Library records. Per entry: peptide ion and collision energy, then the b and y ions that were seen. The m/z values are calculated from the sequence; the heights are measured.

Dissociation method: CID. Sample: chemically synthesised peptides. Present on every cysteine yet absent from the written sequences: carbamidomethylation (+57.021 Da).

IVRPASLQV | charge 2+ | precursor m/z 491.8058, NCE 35
#1 213.160;3 "b2"
#2 246.145;5 "y2"
#3 359.229;2 "y3"
#4 369.261;27 "b3"
#5 433.266;100 "b8++"
#6 446.261;2 "y4"
#7 537.351;4 "b5"
#8 614.351;13 "y6"
#9 624.383;7 "b6"
#10 737.467;19 "b7"
#11 770.452;5 "y7"
#12 865.525;6 "b8"

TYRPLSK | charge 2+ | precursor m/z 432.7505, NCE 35
#1 147.113;30 "y1"
#2 234.145;34 "y2"
#3 259.640;4 "b4++"
#4 265.118;14 "b2"
#5 300.695;5 "y5++"
#6 316.182;5 "b5++"
#7 347.229;10 "y3"
#8 359.698;8 "b6++"
#9 382.227;10 "y6++"
#10 421.219;100 "b3"
#11 444.282;37 "y4"
#12 518.272;5 "b4"
#13 600.383;56 "y5"
#14 631.356;95 "b5"
#15 718.388;95 "b6"
#16 763.446;7 "y6"

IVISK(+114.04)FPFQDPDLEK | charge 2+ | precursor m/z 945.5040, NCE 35
#1 276.155;1 "y2"
#2 326.244;3 "b3"
#3 389.239;6 "y3"
#4 413.276;2 "b4"
#5 504.266;1 "y4"
#6 601.319;56 "y5"
#7 618.301;2 "y10++"
#8 655.414;13 "b5"
#9 693.874;2 "b11++"
#10 716.346;16 "y6"
#11 739.370;7 "y11++"
#12 782.886;31 "y12++"
#13 802.482;47 "b6"
#14 807.930;1 "b13++"
#15 839.428;23 "y13++"
#16 844.405;7 "y7"
#17 872.451;2 "b14++"
#18 888.962;16 "y14++"
#19 899.535;2 "b7"
#20 991.473;5 "y8"
#21 1046.603;4 "b8"
#22 1088.526;100 "y9"
#23 1174.662;10 "b9"
#24 1235.594;56 "y10"
#25 1289.689;27 "b10"
#26 1477.732;3 "y11"
#27 1501.769;2 "b12"
#28 1564.764;6 "y12"
#29 1614.853;2 "b13"
#30 1677.848;2 "y13"
#31 1743.895;2 "b14"